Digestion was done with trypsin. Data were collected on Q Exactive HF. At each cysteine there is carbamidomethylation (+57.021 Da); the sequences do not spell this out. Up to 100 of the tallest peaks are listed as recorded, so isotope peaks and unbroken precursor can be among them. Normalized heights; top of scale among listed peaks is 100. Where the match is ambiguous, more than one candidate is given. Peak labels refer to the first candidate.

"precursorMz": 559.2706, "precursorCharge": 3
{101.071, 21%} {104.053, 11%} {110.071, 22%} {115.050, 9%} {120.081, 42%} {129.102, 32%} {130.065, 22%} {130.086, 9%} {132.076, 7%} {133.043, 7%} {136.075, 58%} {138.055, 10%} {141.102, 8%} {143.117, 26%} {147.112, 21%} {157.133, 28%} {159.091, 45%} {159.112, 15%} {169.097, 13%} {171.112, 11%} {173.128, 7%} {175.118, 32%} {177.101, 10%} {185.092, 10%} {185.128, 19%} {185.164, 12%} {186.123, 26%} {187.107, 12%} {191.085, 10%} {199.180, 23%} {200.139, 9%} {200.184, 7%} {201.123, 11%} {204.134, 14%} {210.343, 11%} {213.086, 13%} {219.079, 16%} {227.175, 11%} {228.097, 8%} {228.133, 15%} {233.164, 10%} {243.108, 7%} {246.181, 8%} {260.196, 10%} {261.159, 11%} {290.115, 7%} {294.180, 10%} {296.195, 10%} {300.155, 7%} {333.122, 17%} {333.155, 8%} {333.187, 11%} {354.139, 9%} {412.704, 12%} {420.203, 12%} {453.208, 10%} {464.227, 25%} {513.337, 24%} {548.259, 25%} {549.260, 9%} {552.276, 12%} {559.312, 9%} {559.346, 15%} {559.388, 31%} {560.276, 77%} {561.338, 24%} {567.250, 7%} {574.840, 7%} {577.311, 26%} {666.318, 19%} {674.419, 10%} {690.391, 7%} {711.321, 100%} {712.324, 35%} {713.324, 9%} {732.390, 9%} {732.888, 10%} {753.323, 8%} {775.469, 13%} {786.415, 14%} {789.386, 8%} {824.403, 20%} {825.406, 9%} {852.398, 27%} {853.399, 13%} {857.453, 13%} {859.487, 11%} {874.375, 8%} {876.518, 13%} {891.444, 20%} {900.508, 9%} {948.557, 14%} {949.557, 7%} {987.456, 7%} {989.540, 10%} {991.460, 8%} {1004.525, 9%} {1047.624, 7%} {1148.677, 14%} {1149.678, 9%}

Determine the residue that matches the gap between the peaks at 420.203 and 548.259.
The interval measures 128.056 and matches glutamine (Q), residue mass 128.059.

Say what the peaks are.
| m/z | ion |
|---|---|
| 101.071 | Q immonium |
| 104.053 | M immonium |
| 110.071 | H immonium |
| 136.075 | Y immonium |
| 159.091 | W immonium |
| 159.112 | a2+ |
| 169.097 | b2-H2O+ |
| 175.118 | y1+ |
| 187.107 | b2+ |
| 354.139 | internal SEH |
| 412.704 | y6++ |
| 420.203 | y3+ |
| 453.208 | b4+ |
| 548.259 | y4+ |
| 549.260 | y4+ iso1 |
| 552.276 | b5+ |
| 666.318 | b6+ |
| 711.321 | y5+ |
| 712.324 | y5+ iso1 |
| 713.324 | y5+ iso2 |
| 824.403 | y6+ |
| 825.406 | y6+ iso1 |
| 852.398 | b7+ |
| 853.399 | b7+ iso1 |

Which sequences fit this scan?
VSEHVNWIYQNMR (prob. 0.99)

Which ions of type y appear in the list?
y1, y3, y4, y5 and y6.

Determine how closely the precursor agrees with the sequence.
Against the calculated m/z of 559.2718, the error is -2.2 ppm.

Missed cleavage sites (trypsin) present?
None were missed.

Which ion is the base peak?
You are looking at y5+ at m/z 711.321, which corresponds to the last 5 residues (YQNMR), charge 1+.